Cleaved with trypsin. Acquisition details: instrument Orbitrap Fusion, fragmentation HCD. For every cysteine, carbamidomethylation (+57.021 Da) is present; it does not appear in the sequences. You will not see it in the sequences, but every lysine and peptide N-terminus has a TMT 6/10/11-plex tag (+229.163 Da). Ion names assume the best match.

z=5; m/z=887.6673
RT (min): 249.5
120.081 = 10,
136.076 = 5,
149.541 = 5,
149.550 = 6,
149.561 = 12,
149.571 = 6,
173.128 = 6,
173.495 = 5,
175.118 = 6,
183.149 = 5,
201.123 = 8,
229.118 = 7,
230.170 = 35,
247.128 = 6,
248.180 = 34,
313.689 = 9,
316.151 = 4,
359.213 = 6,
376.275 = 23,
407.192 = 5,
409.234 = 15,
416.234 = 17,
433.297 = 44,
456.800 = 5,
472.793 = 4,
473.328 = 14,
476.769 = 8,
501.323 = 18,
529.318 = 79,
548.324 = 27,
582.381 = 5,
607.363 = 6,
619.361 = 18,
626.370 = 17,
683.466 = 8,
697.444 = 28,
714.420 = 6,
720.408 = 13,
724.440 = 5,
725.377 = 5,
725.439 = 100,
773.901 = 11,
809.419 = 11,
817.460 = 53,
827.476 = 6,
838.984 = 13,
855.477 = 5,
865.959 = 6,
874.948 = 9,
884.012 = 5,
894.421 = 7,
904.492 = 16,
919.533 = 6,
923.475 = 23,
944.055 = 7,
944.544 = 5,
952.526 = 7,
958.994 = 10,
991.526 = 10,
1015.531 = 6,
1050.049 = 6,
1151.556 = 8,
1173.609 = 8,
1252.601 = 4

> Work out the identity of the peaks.
376.275 [y1 +K]; 433.297 [y2 +G]; 548.324 [y3 +D]; 619.361 [y4 +A]; 720.408 [y5 +T]; 817.460 [y6 +P]; 409.234 [y6^2+]; 904.492 [y7 +S]; 991.526 [y8 +S]; 1151.556 [y9 +C]; 1252.601 [y10 +T]; 359.213 [b1 +E]; 416.234 [b2 +G]; 529.318 [b3 +I]; 626.370 [b4 +P]; 725.439 [b5 +V]; 838.984 [b12^2+]; 944.055 [b14^2+ +PL]; 501.323 [a3]; 697.444 [a5]; 173.128 [LS-CO internal]; 201.123 [LS internal]; 229.118 [ID internal]; 316.151 [SLD internal]; 407.192 [PPPD internal]; 855.477 [PPDTSK internal]; 230.170 [tag ion]

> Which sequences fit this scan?
EGIPVPPPDTSKPLGPDDAIDALSLDLTCSSPTADGK [firm, 99%]